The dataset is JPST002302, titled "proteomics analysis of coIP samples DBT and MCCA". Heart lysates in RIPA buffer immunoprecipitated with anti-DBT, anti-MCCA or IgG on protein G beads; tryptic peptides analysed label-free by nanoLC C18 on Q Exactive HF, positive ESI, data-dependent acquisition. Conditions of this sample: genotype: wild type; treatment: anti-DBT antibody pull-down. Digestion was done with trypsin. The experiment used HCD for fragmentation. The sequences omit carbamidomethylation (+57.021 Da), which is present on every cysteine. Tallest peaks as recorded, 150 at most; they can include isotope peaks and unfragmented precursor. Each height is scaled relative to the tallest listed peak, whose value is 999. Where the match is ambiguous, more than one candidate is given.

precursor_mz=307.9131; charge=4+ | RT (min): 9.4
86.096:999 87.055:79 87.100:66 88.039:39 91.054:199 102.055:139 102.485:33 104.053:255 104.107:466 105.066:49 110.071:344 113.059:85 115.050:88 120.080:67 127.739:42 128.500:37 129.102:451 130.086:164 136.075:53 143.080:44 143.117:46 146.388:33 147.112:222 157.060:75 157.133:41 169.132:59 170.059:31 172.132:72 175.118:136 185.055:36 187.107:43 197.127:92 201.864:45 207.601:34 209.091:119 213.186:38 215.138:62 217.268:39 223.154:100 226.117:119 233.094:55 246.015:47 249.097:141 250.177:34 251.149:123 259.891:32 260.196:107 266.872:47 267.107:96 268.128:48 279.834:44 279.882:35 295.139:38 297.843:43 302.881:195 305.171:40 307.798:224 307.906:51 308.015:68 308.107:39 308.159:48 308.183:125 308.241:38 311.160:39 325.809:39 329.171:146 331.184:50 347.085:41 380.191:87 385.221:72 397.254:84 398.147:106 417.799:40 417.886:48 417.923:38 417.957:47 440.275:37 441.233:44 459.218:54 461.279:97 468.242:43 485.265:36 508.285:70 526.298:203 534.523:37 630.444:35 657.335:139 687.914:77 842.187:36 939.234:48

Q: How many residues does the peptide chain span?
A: 10 residues in total.

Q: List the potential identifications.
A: SNKEIMEHIK, probability 0.99

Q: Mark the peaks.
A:
147.112 y1
260.196 y2
397.254 y3
526.298 y4
657.335 y5
329.171 y5(2+)
459.218 b4
129.102 y1-H2O
130.086 y1-NH3
508.285 y4-H2O
441.233 y7-H2O(2+)
185.055 b2-NH3
380.191 internal EHI
398.147 internal MEH
86.096 immonium L/I
87.055 immonium N
102.055 immonium E
104.053 immonium M
110.071 immonium H
87.100 immonium L/I+i

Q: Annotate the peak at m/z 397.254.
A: m/z 397.254 is identified as y3, representing the last 3 residues (HIK), charge 1+.

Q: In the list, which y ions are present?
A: y1, y2, y3, y4 and y5.